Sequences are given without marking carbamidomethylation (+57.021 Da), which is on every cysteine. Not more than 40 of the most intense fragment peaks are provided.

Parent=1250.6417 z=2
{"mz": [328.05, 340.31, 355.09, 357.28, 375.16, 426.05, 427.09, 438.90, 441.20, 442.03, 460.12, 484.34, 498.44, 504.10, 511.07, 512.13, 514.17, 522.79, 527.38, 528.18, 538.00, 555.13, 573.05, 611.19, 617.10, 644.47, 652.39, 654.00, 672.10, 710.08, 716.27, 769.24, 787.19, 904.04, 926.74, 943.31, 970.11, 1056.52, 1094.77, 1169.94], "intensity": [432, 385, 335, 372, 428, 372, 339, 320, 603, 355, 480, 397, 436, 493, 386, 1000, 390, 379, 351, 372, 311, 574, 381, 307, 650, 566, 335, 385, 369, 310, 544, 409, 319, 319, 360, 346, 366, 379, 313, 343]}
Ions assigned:
  375.16 y3
  460.12 b5
  504.10 y4
  555.13 b6-H2O
  573.05 b6
  617.10 y5
  672.10 b7
  716.27 y6
  769.24 b8-H2O
  787.19 b8
  943.31 y8
  1056.52 y9
Match: AGDESIVDLSDNDIINIVLEDLK (prob. 99%)
Formula: C107H178N26O42 | Monoisotopic mass: 2499.2592 Da | Share of listed intensity explained: 33% | Bonds covered: 10 of 22

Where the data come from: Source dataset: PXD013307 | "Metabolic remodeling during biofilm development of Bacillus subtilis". The sample comes from Bacillus subtilis subsp. subtilis NCIB 3610 = ATCC 6051 = DSM 10. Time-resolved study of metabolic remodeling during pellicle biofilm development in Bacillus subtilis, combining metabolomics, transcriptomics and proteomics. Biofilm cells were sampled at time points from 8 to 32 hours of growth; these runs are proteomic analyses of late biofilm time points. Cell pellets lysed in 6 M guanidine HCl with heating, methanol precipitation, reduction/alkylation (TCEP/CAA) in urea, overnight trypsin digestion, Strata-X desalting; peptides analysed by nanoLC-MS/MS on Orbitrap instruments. The sample: strain: NCIB 3610; material: pellicle biofilm cells; time: 32 h. The protein sample was treated with trypsin for digestion. Fragment ions were generated by HCD. Fragments were measured at unit resolution, so match them within 0.5 m/z.